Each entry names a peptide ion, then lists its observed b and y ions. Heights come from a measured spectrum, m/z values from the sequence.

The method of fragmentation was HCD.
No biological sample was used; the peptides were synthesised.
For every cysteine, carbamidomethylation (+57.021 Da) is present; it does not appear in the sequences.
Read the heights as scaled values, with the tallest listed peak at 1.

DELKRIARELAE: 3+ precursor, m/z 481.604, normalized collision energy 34
148.060 <0.40> = y1, 219.098 <0.08> = y2, 245.077 <0.17> = b2, 321.682 <0.02> = b5²⁺, 479.277 <0.09> = y8²⁺, 491.793 <0.02> = b8²⁺,
543.325 <0.36> = y9²⁺, 556.315 <0.08> = b9²⁺, 599.867 <1.00> = y10²⁺, 612.857 <0.12> = b10²⁺, 617.325 <0.02> = y5, 648.375 <0.21> = b11²⁺,
664.388 <0.10> = y11²⁺, 688.362 <0.03> = y6, 801.446 <0.03> = y7

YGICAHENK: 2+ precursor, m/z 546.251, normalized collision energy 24
147.113 <0.20> = y1, 221.092 <0.43> = b2, 261.156 <0.49> = y2, 334.176 <0.19> = b3, 379.666 <0.08> = y6²⁺, 390.198 <0.26> = y3,
436.208 <0.71> = y7²⁺, 464.719 <0.65> = y8²⁺, 494.207 <0.16> = b4, 527.257 <0.27> = y4, 565.244 <0.05> = b5, 598.294 <0.35> = y5,
702.303 <0.38> = b6, 758.325 <1.00> = y6, 831.345 <0.34> = b7, 871.409 <0.22> = y7, 928.431 <0.41> = y8, 945.388 <0.14> = b8

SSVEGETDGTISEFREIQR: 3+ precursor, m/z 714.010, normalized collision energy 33
175.071 <0.10> = b2, 175.119 <0.09> = y1, 274.140 <0.04> = b3, 303.178 <0.02> = y2, 403.182 <0.03> = b4, 416.262 <0.03> = y3,
424.741 <0.04> = y6²⁺, 532.778 <0.03> = y8²⁺, 545.304 <0.02> = y4, 589.320 <0.03> = y9²⁺, 639.844 <0.03> = y10²⁺, 668.354 <0.63> = y11²⁺,
725.868 <0.13> = y12²⁺, 776.392 <0.35> = y13²⁺, 840.913 <0.13> = y14²⁺, 869.424 <1.00> = y15²⁺, 933.945 <0.69> = y16²⁺, 983.479 <0.12> = y17²⁺

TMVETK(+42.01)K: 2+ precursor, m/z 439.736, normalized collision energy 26
147.113 <0.06> = y1, 233.095 <0.35> = b2, 317.218 <0.07> = y2, 323.692 <0.04> = y5²⁺, 332.164 <0.03> = b3, 389.212 <0.04> = y6²⁺,
418.266 <0.17> = y3, 547.309 <0.29> = y4, 646.377 <1.00> = y5, 777.417 <0.07> = y6

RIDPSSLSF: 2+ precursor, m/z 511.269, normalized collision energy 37
166.086 <1.00> = y1, 253.118 <0.55> = y2, 270.192 <0.02> = b2, 385.219 <0.91> = b3, 428.730 <0.02> = b8²⁺, 482.272 <0.03> = b4,
569.304 <0.12> = b5, 656.336 <0.76> = b6, 769.420 <0.33> = b7, 856.452 <0.21> = b8

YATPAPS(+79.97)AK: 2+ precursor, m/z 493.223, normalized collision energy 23
147.113 <0.01> = y1, 218.150 <0.02> = y2, 235.108 <0.61> = b2, 325.649 <0.10> = y6²⁺, 336.155 <0.53> = b3, 376.173 <0.43> = y7²⁺,
482.201 <0.08> = y4, 504.245 <0.02> = b5, 553.238 <0.05> = y5, 650.291 <1.00> = y6, 751.339 <0.40> = y7, 822.376 <0.08> = y8

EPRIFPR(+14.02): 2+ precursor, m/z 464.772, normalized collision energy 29
189.135 <0.01> = y1, 286.187 <0.02> = y2, 351.724 <0.01> = y5²⁺, 400.250 <1.00> = y6²⁺, 433.256 <0.04> = y3, 546.340 <0.02> = y4

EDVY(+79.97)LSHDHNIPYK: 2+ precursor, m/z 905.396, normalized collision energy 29
147.113 <0.06> = y1, 245.077 <0.09> = b2, 310.176 <0.10> = y2, 407.229 <1.00> = y3, 520.313 <0.06> = y4, 587.175 <0.09> = b4,
645.743 <0.18> = b10²⁺, 702.285 <0.07> = b11²⁺, 733.827 <0.10> = y11²⁺, 771.415 <0.13> = y6, 783.361 <0.16> = y12²⁺, 840.875 <0.07> = y13²⁺,
886.442 <0.07> = y7, 1023.501 <0.07> = y8, 1039.377 <0.11> = b8, 1110.533 <0.16> = y9, 1223.617 <0.11> = y10, 1403.563 <0.16> = b11

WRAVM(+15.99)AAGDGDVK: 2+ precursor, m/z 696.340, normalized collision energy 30
147.113 <0.50> = y1, 246.181 <1.00> = y2, 418.230 <0.36> = y4, 573.753 <0.14> = b11²⁺, 802.403 <0.07> = b7, 974.451 <0.29> = b9,
1146.500 <1.00> = b11, 1245.568 <0.21> = b12

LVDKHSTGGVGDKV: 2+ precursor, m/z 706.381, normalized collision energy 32
213.160 <0.24> = b2, 246.181 <0.55> = y2, 328.187 <0.27> = b3, 361.208 <0.13> = y3, 418.230 <0.37> = y4, 456.282 <0.14> = b4,
478.743 <0.15> = y10²⁺, 542.791 <0.36> = y11²⁺, 574.320 <0.16> = y6, 583.794 <0.38> = b12²⁺, 593.341 <0.11> = b5, 600.304 <0.65> = y12²⁺,
631.341 <0.19> = y7, 647.841 <0.67> = b13²⁺, 649.839 <0.23> = y13²⁺, 680.373 <0.19> = b6, 732.389 <0.24> = y8, 819.421 <0.79> = y9,
895.463 <0.13> = b9, 956.480 <1.00> = y10, 994.532 <0.26> = b10, 1051.553 <0.10> = b11, 1084.575 <0.12> = y11, 1166.580 <0.52> = b12,
1199.601 <0.32> = y12

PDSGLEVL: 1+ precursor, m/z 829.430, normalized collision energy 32
132.102 <0.02> = y1, 213.087 <0.25> = b2, 231.170 <0.03> = y2, 300.119 <0.32> = b3, 357.140 <0.34> = b4, 360.213 <0.02> = y3,
470.225 <0.45> = b5, 599.267 <1.00> = b6, 698.336 <0.38> = b7